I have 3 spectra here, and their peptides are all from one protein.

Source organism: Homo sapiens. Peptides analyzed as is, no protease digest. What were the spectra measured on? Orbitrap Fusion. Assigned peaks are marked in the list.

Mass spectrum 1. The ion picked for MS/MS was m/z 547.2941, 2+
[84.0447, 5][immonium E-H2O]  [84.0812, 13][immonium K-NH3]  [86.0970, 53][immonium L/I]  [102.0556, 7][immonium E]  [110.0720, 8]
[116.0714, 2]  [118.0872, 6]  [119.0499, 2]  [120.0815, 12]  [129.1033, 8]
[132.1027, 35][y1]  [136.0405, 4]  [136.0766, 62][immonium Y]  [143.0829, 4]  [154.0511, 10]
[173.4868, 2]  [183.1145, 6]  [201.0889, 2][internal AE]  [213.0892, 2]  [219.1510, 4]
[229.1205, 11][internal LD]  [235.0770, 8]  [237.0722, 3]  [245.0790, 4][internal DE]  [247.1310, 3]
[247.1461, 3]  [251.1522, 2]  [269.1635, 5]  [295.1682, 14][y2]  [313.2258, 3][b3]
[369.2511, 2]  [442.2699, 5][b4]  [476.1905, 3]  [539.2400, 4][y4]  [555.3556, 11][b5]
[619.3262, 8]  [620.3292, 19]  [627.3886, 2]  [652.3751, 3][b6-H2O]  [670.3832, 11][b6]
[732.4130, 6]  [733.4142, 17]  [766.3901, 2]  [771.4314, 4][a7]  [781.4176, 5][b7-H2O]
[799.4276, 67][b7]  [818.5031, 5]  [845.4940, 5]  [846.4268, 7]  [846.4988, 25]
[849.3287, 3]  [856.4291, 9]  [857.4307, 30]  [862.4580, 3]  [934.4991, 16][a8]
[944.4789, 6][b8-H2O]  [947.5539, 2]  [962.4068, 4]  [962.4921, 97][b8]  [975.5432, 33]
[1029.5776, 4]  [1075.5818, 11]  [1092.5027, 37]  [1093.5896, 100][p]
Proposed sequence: KLAELDEYL (confidence 99%)

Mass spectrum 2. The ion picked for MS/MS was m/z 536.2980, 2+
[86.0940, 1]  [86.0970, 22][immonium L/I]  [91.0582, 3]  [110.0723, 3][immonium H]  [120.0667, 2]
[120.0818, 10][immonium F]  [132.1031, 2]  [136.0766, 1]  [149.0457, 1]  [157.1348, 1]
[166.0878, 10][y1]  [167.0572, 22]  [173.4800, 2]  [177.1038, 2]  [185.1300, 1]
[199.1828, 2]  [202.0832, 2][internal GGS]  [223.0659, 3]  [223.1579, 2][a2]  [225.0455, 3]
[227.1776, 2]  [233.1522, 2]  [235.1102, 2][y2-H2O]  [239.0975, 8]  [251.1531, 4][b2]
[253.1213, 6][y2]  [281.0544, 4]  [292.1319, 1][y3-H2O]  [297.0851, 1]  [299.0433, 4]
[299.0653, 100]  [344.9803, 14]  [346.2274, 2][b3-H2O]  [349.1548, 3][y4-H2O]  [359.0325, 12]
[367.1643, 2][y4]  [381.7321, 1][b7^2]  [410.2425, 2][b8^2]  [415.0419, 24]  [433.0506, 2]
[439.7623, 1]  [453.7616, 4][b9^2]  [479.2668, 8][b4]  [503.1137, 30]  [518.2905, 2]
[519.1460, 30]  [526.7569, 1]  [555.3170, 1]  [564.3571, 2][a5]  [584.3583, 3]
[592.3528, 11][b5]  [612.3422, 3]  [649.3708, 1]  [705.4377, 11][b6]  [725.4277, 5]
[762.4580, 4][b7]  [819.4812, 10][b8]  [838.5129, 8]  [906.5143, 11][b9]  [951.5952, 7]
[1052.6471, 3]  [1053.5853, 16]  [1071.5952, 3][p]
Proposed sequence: HLLDIIGGSF (confidence 99%)

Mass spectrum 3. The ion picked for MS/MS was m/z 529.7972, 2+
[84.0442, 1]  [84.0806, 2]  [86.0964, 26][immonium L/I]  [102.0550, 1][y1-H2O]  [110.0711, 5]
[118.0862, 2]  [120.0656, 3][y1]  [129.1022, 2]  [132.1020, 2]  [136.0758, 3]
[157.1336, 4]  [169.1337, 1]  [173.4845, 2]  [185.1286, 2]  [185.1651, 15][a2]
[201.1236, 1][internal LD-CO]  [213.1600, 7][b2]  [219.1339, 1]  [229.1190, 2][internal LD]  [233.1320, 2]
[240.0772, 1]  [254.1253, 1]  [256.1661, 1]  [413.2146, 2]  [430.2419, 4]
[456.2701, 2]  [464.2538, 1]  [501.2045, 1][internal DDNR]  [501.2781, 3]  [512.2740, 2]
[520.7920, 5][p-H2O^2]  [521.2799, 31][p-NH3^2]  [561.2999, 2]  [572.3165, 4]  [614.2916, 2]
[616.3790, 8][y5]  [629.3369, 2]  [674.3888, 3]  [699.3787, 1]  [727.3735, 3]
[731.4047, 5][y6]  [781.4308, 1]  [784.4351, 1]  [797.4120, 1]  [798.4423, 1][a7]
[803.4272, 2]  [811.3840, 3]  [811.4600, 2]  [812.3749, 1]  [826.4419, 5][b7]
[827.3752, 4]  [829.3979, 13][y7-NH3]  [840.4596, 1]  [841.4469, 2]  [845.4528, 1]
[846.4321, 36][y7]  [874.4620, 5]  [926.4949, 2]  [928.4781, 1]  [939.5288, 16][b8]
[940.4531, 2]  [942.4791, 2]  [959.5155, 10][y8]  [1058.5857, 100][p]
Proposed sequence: VLDDNRLLT (confidence 99%)

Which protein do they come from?
Cytoplasmic dynein 2 heavy chain 1 (DYNC2H1, Q8NCM8).